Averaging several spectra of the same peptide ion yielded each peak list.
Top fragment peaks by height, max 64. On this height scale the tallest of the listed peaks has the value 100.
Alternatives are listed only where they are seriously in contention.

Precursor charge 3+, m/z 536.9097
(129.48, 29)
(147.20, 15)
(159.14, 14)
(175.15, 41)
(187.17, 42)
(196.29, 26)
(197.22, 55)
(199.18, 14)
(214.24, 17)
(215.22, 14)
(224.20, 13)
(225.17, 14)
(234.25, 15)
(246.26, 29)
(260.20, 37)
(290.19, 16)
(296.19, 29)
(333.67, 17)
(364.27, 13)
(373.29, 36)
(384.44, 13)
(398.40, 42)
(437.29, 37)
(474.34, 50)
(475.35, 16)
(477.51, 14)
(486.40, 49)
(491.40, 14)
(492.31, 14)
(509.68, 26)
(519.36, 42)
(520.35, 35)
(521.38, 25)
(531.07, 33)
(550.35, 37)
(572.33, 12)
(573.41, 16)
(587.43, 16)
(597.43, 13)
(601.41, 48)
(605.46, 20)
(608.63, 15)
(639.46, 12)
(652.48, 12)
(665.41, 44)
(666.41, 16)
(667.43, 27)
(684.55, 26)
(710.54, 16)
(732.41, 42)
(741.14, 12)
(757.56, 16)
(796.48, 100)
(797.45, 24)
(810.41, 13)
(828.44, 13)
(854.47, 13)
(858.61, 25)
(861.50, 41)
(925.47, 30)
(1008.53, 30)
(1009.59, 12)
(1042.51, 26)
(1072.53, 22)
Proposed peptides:
1) QLGTHFEMDLM(+15.99)DR (confidence 0.99)
Formula: C67H105N19O23S2
Theoretical neutral mass: 1607.7072 Da
Bonds covered: 10 of 12
Order not shown by the fragments: L2-T4
Peak identities:
175.15 → y1
214.24 → a2
224.20 → b2-H2O
225.17 → b2-NH3
290.19 → y2
437.29 → y3
519.36 → b5-H2O
531.07 → p-H2O+++
550.35 → y4
605.46 → y9++
665.41 → y5
666.41 → y5 iso1
684.55 → y11++ or b6
741.14 → y12++
796.48 → y6
797.45 → y6 iso1
925.47 → y7
1072.53 → y8

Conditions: organism=Zea mays. Dissociation method: HCD. Fragment m/z values are accurate only to about 0.5.